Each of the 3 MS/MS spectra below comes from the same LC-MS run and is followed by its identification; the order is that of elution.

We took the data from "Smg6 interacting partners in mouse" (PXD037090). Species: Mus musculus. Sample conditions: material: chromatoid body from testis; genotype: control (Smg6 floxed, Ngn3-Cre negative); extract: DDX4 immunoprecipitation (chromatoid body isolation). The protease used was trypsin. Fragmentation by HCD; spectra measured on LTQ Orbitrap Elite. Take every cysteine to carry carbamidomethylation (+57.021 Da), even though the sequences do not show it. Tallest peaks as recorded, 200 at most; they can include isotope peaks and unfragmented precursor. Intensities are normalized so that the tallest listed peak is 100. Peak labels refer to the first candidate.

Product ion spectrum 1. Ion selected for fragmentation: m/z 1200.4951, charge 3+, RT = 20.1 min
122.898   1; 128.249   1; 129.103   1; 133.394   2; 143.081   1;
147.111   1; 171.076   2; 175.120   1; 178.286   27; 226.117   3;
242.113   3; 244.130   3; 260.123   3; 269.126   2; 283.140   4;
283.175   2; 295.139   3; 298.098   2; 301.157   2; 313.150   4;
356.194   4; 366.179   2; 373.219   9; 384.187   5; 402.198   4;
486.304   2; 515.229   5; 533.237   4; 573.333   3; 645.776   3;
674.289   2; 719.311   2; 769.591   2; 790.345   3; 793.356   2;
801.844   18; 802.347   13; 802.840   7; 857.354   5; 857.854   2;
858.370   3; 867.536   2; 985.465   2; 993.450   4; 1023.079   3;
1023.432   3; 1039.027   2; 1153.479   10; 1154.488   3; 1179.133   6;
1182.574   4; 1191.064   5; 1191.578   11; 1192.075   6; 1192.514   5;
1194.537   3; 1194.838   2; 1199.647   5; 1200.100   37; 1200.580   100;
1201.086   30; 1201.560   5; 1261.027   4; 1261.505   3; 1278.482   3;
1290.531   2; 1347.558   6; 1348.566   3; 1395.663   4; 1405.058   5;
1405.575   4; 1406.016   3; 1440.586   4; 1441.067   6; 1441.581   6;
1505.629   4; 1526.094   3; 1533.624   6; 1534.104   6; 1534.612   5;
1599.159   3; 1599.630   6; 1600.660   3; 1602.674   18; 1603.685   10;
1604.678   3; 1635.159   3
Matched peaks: y3 at 373.22, y4 at 486.30, y5 at 573.33, y8 at 993.45, y9 at 1153.48, y10 at 1290.53, y10(2+) at 645.78, y11 at 1347.56, y11(2+) at 674.29, y13 at 1505.63, y14 at 1602.67, y14(2+) at 801.84, y21(2+) at 1261.03, y23(2+) at 1405.06, y24(2+) at 1440.59, y25(2+) at 1533.62, y26(2+) at 1599.16, b2 at 143.08, b3 at 244.13, b5 at 402.20, b6 at 533.24, b7 at 719.31, b8 at 790.35, y3-17 at 356.19, y15-17(2+) at 857.35, b3-18 at 226.12, b4-18 at 313.15, b5-18 at 384.19, b6-18 at 515.23, ATS-18 internal at 242.11, ATS internal at 260.12, QPG internal at 283.14, HC internal at 298.10, y14(2+) M+1 at 802.35, y15-17(2+) M+1 at 857.85, y9 M+1 at 1154.49, y11 M+1 at 1348.57, y14 M+1 at 1603.69, y14 M+2 at 1604.68
Peptide: AATSAMWACQHCTFMNQPGTGHCEMCSLPRT with an M+1 precursor - 98%
Modified residues: only the fixed ones
Molecular formula: C146H224N46O47S7

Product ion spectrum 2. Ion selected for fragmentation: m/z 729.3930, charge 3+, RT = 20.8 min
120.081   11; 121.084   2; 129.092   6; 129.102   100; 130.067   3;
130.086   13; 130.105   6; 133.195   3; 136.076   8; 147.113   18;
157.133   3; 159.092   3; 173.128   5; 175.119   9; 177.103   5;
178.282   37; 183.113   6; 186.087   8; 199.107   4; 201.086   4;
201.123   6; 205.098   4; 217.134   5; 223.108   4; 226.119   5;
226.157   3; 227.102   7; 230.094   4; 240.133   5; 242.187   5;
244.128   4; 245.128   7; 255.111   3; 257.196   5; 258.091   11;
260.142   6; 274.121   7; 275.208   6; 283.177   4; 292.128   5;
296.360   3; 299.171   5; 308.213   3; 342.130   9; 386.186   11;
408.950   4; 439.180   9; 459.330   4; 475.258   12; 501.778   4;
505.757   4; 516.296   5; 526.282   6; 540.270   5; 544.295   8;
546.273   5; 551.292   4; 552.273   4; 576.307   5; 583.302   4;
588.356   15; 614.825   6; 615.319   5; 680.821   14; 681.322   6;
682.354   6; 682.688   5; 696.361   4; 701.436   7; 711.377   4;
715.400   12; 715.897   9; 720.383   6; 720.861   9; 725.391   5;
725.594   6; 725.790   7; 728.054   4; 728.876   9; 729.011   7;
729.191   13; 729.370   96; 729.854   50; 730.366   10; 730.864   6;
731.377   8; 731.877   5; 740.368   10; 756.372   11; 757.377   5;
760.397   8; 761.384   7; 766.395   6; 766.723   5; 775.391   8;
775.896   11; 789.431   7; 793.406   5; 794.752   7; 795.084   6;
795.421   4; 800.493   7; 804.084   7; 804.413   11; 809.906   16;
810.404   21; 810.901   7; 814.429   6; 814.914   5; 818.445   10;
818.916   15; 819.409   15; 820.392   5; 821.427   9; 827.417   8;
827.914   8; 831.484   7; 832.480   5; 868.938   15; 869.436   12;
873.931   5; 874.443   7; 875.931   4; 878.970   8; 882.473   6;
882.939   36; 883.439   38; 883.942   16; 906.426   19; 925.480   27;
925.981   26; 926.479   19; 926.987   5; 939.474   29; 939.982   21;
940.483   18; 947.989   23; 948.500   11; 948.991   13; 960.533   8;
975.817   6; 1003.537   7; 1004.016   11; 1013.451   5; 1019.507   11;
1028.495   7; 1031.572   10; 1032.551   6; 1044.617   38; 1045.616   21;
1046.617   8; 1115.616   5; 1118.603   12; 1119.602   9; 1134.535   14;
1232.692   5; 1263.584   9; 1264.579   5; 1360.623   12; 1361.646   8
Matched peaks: y1 at 175.12, y5 at 475.26, y6 at 588.36, y7 at 701.44, y8 at 800.49, y10 at 1044.62, y13(2+) at 715.40, y15(2+) at 821.43, b5 at 544.30, b7 at 756.37, b9 at 1013.45, b5-18 at 526.28, a5 at 516.30, Imm-F at 120.08, Imm-F M+1 at 121.08, y13(2+) M+1 at 715.90, b7 M+1 at 757.38, y10 M+1 at 1045.62, y10 M+2 at 1046.62
Peptide: IGMKNPDPCKPFVLISAAAR with an M+1 precursor - 90%
Modified residues: only the fixed ones
Molecular formula: C97H161N27O26S2

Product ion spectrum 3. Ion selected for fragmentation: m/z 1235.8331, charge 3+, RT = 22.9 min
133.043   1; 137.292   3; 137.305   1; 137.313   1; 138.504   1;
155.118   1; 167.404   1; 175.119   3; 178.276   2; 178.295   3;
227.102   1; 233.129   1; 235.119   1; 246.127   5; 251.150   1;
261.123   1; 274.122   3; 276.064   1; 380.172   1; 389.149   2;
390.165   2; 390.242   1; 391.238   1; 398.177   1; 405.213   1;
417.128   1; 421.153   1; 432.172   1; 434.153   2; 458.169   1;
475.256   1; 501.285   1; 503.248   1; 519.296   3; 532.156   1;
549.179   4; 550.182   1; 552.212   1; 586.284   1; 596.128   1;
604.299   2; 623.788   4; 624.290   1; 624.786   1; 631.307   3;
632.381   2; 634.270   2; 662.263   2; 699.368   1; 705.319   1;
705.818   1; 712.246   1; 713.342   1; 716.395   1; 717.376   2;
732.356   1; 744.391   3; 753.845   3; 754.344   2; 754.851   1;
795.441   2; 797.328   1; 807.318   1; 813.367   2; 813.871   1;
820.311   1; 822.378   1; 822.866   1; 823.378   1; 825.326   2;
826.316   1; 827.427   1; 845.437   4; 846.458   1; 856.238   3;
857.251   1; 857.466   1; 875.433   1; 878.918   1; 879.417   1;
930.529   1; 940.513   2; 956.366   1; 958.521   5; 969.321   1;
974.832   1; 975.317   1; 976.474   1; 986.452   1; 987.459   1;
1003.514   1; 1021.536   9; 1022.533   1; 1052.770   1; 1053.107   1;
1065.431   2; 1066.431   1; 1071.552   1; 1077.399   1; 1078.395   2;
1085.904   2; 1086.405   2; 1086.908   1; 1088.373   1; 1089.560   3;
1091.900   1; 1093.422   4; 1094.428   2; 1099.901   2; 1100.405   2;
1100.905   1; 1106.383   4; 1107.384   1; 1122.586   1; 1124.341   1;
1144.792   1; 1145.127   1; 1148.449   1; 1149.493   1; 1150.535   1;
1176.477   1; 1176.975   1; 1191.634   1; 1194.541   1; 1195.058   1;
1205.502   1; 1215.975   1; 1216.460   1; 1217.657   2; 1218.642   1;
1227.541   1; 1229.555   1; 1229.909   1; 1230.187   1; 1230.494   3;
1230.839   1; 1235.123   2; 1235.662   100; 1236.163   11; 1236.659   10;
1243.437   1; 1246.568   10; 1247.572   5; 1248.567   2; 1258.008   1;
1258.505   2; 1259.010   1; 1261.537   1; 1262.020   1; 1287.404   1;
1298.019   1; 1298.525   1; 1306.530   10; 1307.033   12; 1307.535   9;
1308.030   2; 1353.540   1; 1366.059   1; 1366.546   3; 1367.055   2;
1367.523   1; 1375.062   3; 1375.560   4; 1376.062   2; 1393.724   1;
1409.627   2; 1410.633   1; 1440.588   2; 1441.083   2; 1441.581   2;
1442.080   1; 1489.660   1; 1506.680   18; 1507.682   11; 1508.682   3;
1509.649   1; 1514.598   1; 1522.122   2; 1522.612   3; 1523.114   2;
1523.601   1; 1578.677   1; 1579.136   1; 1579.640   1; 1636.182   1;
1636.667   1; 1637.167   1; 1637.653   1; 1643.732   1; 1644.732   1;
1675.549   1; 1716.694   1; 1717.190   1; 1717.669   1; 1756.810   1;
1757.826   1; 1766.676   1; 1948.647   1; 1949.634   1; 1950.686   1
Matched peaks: y1 at 175.12, y3 at 390.24, y5 at 713.34, y7 at 986.45, y9 at 1246.57, y9(2+) at 623.79, y10 at 1409.63, y10(2+) at 705.32, y11 at 1506.68, y11(2+) at 753.85, y12 at 1643.73, y12(2+) at 822.38, y13(2+) at 878.92, y17(2+) at 1176.48, y18(2+) at 1258.01, y19(2+) at 1306.53, y20(2+) at 1375.06, y21(2+) at 1440.59, y22(2+) at 1522.12, y24(2+) at 1636.18, b2 at 274.12, b3 at 434.15, b4 at 549.18, b5 at 662.26, b6 at 825.33, b7 at 956.37, b8 at 1093.42, b10 at 1353.54, b14 at 1948.65, b14(2+) at 974.83, b16(2+) at 1099.90, y11-17 at 1489.66, y12-18(2+) at 813.37, y19-17(2+) at 1298.02, y20-18(2+) at 1366.06, y20-17(2+) at 1366.55, b6-18 at 807.32, a1 at 133.04, a2 at 246.13, a5 at 634.27, a6 at 797.33, a8 at 1065.43, PY-28 internal at 233.13, HP internal at 235.12, LH internal at 251.15, PY internal at 261.12, CD internal at 276.06, LCD internal at 389.15, PYC internal at 421.15, YMH internal at 432.17, CDLY internal at 552.21, CCCD internal at 596.13, PYCCCD internal at 856.24, b4 M+1 at 550.18, y9(2+) M+1 at 624.29, y9(2+) M+2 at 624.79, y10(2+) M+1 at 705.82, y11(2+) M+1 at 754.34, y11(2+) M+2 at 754.85, y12-18(2+) M+1 at 813.87, y13(2+) M+1 at 879.42, y7 M+1 at 987.46, a8 M+1 at 1066.43, b8 M+1 at 1094.43, b16(2+) M+1 at 1100.41, b16(2+) M+2 at 1100.91, y17(2+) M+1 at 1176.98, y9 M+1 at 1247.57, y9 M+2 at 1248.57, y18(2+) M+1 at 1258.51, y18(2+) M+2 at 1259.01, y19-17(2+) M+1 at 1298.53, y19(2+) M+1 at 1307.03, y19(2+) M+2 at 1307.54, y19(2+) M+3 at 1308.03, y20-17(2+) M+1 at 1367.06, y20(2+) M+1 at 1375.56, y20(2+) M+2 at 1376.06, y10 M+1 at 1410.63, y21(2+) M+1 at 1441.08, y21(2+) M+2 at 1441.58, y21(2+) M+3 at 1442.08, y11 M+1 at 1507.68, y11 M+2 at 1508.68, y22(2+) M+1 at 1522.61, y22(2+) M+2 at 1523.11, y12 M+1 at 1644.73, b14 M+1 at 1949.63
Peptide: CLCDLYMHPYCCCDLHPYPYCLCYSKR with an M+1 precursor - 99%
Modified residues: only the fixed ones
Molecular formula: C159H230N42O45S8